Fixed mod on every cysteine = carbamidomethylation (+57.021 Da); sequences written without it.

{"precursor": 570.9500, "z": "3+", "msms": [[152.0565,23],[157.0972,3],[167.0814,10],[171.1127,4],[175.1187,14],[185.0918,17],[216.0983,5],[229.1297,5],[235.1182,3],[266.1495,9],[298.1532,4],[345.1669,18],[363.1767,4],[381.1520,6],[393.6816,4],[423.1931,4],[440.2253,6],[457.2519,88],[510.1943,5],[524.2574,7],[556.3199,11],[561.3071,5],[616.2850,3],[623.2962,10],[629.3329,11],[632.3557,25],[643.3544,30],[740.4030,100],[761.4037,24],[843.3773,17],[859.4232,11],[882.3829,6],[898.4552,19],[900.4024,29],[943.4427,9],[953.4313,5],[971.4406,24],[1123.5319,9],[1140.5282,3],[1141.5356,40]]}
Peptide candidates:
1. HPQPYYGGAPSVPANR [99%]
PTMs: none; Explained intensity: 66%; Bond coverage: 11 of 15; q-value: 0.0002
Assignments:
internal-PS-28: 157.0972
internal-PS-18: 167.0814
y1: 175.1187
internal-PS: 185.0918
y4^2: 229.1297
b2: 235.1182
b3-18: 345.1669
b3: 363.1767
b6^2: 393.6816
y4-17: 440.2253
y4: 457.2519
y5: 556.3199
b5: 623.2962
y6: 643.3544
y7: 740.4030
b7: 843.3773
b8-18: 882.3829
b8: 900.4024
a9: 943.4427
b9-18: 953.4313
b9: 971.4406

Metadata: Organism(s): Caenorhabditis elegans. Conditions of this sample: material: whole worm lysate, RNA bait pulldown; time: gravid adult; medium: NGM plates with E. coli HB101. Digested with trypsin. Data acquired on Q Exactive. Where isotope peaks gave a fragment's charge, it was converted to its singly charged m/z.